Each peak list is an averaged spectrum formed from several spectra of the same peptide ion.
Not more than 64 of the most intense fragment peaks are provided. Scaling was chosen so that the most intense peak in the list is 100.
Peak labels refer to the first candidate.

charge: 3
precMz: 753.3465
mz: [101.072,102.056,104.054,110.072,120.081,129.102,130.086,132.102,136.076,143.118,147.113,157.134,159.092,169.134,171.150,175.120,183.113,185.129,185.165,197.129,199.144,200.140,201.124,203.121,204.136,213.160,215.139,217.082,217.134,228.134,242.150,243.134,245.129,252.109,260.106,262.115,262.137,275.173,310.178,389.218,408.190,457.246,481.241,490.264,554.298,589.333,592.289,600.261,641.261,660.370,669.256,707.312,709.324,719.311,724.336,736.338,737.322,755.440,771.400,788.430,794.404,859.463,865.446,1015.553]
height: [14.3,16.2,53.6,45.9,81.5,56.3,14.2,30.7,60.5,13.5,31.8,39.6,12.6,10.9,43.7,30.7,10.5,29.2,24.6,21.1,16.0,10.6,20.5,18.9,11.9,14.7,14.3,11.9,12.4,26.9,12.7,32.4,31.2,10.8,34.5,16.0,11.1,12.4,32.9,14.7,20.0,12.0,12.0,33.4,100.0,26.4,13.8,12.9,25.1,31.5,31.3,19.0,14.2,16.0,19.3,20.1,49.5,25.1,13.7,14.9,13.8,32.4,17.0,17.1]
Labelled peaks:
y1 +K	147.113
y2 +G	204.136
y3 +A	275.173
y4 +N	389.218
y5 +T	490.264
y6 +V	589.333
y7 +A	660.370
y8 +Q	788.430
y9 +A	859.463
y11 +GV	1015.553
b2 +AI	185.129
y1-H2O	129.102
y1-NH3	130.086
y8-NH3	771.400
a2	157.134
int. GVA	228.134
int. AMG	260.106
imm. Q	101.072
imm. M	104.054
imm. Y	136.076
Interpretation: AIYC[Carbamidomethyl]AN[Deamidated]DTMAMGVAQAVTNAGK (99%)
Modifications: carbamidomethylation on C4 and deamidation on N6; Share of listed intensity explained: 36%; Residues the ladder does not order: A1-I2, Y3-M11, G12-V13

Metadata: Sample organism: Escherichia coli. Acquired with HCD fragmentation.